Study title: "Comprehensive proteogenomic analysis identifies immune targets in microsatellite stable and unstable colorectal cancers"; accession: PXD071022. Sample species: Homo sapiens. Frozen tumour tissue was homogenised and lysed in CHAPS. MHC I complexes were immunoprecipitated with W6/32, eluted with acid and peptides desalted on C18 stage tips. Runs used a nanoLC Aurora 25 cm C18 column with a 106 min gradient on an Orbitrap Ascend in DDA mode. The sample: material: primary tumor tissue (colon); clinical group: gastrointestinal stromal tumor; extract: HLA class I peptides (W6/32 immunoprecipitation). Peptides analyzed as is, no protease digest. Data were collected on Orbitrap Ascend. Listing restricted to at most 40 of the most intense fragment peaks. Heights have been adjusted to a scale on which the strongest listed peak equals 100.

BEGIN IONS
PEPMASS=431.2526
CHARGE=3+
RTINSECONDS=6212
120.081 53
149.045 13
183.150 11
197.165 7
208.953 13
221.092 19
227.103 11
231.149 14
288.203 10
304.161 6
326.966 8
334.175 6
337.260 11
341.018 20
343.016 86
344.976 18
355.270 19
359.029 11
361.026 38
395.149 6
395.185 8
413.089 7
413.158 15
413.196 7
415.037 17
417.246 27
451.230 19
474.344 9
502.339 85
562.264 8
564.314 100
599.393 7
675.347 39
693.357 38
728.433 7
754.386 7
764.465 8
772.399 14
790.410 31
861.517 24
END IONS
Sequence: KLIFPEFERL
ID confidence: confident
Modifications: none; Formula: C63H98N14O15; Mass error: +1.8 ppm; Explained intensity: 55%; Backbone bonds with an ion: 6 of 9; Source protein: Guanylate cyclase soluble subunit alpha-1 (GUCY1A1, Q02108); Protein positions: 80-89; Protein's organism: Homo sapiens; Neutral mass: 1290.736 Da
Peak identities: y2 +RL 288.203, y3 +E 417.246, y4 +F 564.314, y5 +E 693.357, y6 +P 790.410, b3 +KLI 355.270, b4 +F 502.339, b5 +P 599.393, b6 +E 728.433, y5-H2O 675.347, y6-H2O 772.399, b3-H2O 337.260, a4 474.344, PE internal 227.103, EFER internal 562.264, imm(F) 120.081